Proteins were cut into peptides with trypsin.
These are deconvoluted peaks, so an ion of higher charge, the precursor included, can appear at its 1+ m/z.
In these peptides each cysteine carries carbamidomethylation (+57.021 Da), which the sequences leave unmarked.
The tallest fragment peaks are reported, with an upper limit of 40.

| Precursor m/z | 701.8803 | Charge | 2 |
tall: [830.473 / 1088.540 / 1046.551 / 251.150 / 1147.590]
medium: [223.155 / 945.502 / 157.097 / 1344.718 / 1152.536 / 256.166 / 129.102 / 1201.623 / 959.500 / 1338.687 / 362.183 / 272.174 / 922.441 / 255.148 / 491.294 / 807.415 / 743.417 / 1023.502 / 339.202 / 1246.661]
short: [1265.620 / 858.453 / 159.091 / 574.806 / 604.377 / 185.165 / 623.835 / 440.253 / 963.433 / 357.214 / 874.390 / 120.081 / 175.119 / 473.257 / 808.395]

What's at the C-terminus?
The residue is lysine (K).

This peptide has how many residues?
Number of residues: 12.

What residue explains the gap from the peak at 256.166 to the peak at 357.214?
Between the peaks lies a gap of 101.048, matching threonine (T), for which the residue mass is 101.048.

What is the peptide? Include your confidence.
  (carb)-LVTTDPEISTRK	0.85

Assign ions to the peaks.
491.294: y4, 604.377: y5, 830.473: y7, 945.502: y8, 473.257: y8^2+, 1046.551: y9, 1147.590: y10, 1246.661: y11, 623.835: y11^2+, 157.097: b1, 256.166: b2, 357.214: b3, 339.202: b3-H2O, 440.253: b4-H2O, 129.102: a1

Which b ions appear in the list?
b1, b2 and b3.